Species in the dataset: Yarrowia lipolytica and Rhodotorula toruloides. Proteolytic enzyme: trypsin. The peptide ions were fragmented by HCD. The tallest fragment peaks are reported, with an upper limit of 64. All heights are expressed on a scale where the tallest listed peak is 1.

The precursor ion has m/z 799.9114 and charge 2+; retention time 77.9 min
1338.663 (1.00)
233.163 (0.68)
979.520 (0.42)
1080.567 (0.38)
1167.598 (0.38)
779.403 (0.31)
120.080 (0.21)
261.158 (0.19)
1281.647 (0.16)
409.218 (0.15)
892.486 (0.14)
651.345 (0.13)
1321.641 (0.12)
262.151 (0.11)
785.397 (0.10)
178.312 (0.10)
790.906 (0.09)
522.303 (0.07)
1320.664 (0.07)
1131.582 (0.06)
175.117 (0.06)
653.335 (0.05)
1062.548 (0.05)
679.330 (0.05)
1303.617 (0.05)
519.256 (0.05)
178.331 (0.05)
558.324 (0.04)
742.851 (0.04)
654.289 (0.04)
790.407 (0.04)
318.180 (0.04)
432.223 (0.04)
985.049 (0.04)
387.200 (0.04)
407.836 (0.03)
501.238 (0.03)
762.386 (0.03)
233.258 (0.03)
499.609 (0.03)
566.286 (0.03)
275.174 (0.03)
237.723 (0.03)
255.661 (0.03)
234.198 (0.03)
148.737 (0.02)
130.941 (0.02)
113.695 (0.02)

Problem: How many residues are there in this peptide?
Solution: It has 14 residues.

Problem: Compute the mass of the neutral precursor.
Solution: Mass (neutral) 1597.808 Da, computed as (m/z − 1.00728) × 2.

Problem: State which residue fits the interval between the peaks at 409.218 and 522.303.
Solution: The spacing of 113.085 matches leucine or isoleucine (L/I), whose residue mass is 113.084.

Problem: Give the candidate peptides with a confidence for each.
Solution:
1) FIGNSTSIQELFSR (0.99)

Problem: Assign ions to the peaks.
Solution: immonium F (120.080), y1 (175.117), a2 (233.163), b2 (261.158), y2 (262.151), b3 (318.180), y3 (409.218), b4 (432.223), b5 (519.256), y4 (522.303), y5 (651.345), y6 (779.403), prec-H2O++ (790.906), y7 (892.486), y8 (979.520), y9-H2O (1062.548), y9 (1080.567), y10 (1167.598), y11 (1281.647), y12-NH3 (1321.641), y12 (1338.663)

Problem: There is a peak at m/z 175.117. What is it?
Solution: The identity of the m/z 175.117 peak is y1: the last residue (R), charge 1+.

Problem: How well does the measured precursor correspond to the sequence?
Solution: The m/z calculates to 799.9123, so the error is -1.1 ppm.